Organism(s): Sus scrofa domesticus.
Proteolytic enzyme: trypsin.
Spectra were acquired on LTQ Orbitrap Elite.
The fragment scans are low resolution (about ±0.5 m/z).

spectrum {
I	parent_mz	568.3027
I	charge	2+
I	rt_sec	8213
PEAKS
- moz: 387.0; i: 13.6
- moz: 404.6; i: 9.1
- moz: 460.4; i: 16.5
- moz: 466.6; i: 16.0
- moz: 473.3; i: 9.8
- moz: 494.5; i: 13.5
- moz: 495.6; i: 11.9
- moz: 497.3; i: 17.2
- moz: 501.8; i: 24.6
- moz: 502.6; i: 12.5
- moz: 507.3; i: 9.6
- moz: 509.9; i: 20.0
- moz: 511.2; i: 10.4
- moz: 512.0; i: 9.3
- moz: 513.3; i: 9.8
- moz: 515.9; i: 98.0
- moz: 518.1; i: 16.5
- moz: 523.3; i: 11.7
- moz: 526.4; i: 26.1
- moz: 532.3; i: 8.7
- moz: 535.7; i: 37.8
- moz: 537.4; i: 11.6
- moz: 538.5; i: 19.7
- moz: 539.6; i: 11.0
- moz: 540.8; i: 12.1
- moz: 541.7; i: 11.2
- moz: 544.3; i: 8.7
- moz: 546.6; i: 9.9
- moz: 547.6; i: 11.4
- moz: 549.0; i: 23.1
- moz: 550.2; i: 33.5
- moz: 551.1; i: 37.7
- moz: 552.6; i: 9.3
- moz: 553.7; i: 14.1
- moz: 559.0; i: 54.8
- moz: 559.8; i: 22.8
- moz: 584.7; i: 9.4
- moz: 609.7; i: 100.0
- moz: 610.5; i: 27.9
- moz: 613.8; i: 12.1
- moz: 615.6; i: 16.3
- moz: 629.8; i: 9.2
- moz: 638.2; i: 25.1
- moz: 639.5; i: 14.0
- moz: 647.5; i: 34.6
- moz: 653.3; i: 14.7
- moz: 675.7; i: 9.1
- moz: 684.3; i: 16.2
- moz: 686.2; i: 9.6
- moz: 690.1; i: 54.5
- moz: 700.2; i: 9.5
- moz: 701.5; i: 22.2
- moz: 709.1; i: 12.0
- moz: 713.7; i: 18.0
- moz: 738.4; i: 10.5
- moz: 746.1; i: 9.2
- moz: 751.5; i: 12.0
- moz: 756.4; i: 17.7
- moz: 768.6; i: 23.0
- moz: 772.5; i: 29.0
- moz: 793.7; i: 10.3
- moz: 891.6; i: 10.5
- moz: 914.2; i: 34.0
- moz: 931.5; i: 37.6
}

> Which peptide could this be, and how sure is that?
INIGGALEYVS
Est. probability: 98%

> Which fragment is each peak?
559.0 (p-H2O²⁺); 931.5 (b9); 526.4 (b6); 768.6 (b8); 497.3 (y4); 639.5 (b7); 751.5 (b8-NH3); 738.4 (y7)

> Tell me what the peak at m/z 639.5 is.
m/z 639.5 is assigned as b7, that is, the first 7 residues (INIGGAL), charge 1+.

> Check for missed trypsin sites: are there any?
None.